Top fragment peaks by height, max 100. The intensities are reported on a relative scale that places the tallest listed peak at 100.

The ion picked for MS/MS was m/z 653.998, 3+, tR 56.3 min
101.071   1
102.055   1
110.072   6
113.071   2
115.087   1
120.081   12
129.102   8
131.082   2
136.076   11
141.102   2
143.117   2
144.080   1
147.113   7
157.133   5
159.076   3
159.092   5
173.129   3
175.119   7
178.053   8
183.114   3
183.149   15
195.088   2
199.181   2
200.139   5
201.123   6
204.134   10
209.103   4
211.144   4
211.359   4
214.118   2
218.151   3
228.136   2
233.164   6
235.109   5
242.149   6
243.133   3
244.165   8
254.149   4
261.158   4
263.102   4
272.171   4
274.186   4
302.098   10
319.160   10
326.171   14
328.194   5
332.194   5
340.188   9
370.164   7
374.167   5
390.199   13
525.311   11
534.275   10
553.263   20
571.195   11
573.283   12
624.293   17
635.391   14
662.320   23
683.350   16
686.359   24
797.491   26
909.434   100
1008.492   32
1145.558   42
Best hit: GTPLDFIAHVGDLAYADGK 99%
PTMs: none
Formula: C89H134N22O28
Calculated monoisotopic mass: 1958.9738 Da
Intensity explained: 58%
Cleavages seen: 10 of 18
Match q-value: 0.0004
Assignments: 147.11 y1, 204.13 y2, 319.16 y3, 390.20 y4, 553.26 y5, 624.29 y6, 909.43 y9, 1008.49 y10, 1145.56 y11, 573.28 y11++, 159.08 b2, 129.10 y1-H2O, 131.08 a2, 228.14 a3, 183.15 internal-PL-CO, 209.10 internal-AH, 211.14 internal-PL, 233.16 internal-FI-CO, 235.11 internal-AY, 261.16 internal-FI, 263.10 internal-DF, 326.17 internal-PLD, 332.19 internal-FIA, 110.07 H immonium, 120.08 F immonium, 136.08 Y immonium

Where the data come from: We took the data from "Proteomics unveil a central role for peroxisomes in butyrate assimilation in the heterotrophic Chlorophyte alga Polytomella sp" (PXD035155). The sample material stems from Polytomella sp. SAG 198.80. Digested with trypsin. Instrument used: Q Exactive HF.